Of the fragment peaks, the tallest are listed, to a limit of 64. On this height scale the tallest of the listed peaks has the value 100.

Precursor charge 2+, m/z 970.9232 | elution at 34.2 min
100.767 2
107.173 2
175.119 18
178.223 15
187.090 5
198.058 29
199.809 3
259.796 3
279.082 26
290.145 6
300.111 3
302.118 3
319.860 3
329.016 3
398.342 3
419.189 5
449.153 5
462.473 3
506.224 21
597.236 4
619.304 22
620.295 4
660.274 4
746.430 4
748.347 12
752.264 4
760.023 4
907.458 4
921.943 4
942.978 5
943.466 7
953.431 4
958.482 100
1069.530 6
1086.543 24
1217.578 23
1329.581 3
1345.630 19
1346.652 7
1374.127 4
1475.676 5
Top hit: MM[Oxidation]STEQMQPLELSEDR (tentative, 60%); M[Oxidation]MSTEQMQPLELSEDR (tentative, 40%)
The fragments leave the site open.
Precursor neutral mass: 1939.832 Da
Peak assignments (top candidate): 175.119 (y1) | 279.082 (b2) | 290.145 (y2) | 302.118 (b3-CH4SO) | 419.189 (y3) | 449.153 (b4-H2O) | 506.224 (y4) | 619.304 (y5) | 660.274 (b6-CH4SO) | 748.347 (y6) | 958.482 (y8) | 1086.543 (y9) | 1217.578 (y10) | 1345.630 (y11) | 1346.652 (y11 13C)

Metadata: Recorded for this sample: run type: standard; material: synthetic tryptic peptide pool. The mass spectrometer used was Orbitrap Fusion ETD, with HCD as the fragmentation method. The peptides are synthetic standards.